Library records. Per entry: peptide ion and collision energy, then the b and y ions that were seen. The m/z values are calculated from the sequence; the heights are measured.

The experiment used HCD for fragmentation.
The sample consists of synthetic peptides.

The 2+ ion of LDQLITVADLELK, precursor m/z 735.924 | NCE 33
147.11:50 y1
229.12:170 b2
260.20:120 y2
357.18:1000 b3
389.24:80 y3
470.26:340 b4
502.32:150 y4
583.34:50 b5
617.35:120 y5
684.39:10 b6
688.39:320 y6
787.46:210 y7
888.50:900 y8
1001.59:560 y9
1114.67:180 y10
1242.73:20 y11
1357.76:20 y12

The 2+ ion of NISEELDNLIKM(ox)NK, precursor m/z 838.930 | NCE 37
147.11:130 y1
228.13:1000 b2
261.16:280 y2
315.17:190 b3
408.19:480 y3
438.75:30 y7^2
444.21:30 b4
536.29:690 y4
573.25:120 b5
617.33:130 y10^2
649.37:280 y5
686.34:90 b6
725.37:40 y12^2
762.45:110 y6
801.36:320 b7
876.50:220 y7
915.41:30 b8
991.52:240 y8
1028.49:320 b9
1104.61:150 y9
1141.57:90 b10
1233.65:50 y10
1362.69:40 y11
1449.73:170 y12

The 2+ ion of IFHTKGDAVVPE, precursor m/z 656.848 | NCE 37
148.06:40 y1
245.11:1000 y2
344.18:40 y3
398.22:120 b3
435.73:10 b8^2
499.27:60 b4
627.36:20 b5
684.38:10 b6
799.41:30 b7
870.45:60 b8
969.52:100 b9
1068.58:40 b10

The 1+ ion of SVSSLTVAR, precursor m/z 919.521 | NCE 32
175.12:1000 y1
187.11:190 b2
246.16:160 y2
345.22:140 y3
361.17:90 b4
446.27:200 y4
575.30:160 b6

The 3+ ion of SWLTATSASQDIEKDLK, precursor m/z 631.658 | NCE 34
147.11:260 y1
260.20:400 y2
274.12:1000 b2
375.22:90 y3
387.20:70 b3
488.25:30 b4
494.77:10 y8^2
503.32:110 y4
538.29:70 y9^2
559.29:10 b5
573.80:50 y10^2
617.32:160 y11^2
632.36:590 y5
667.84:240 y12^2
703.36:190 y13^2
745.45:90 y6
753.89:230 y14^2
810.43:200 y15^2
817.39:20 b15^2
860.47:150 y7
988.53:80 y8
1033.49:10 b10
1075.56:290 y9
1146.60:160 y10
1233.63:140 y11
1334.68:80 y12
1405.72:40 y13

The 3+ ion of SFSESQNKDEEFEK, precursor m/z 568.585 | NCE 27
147.11:20 y1
235.11:110 b2
322.14:10 b3
423.22:10 y3
627.29:110 y10^2
681.31:10 y5
691.81:70 y11^2
735.32:1000 y12^2
796.34:20 y6
808.86:40 y13^2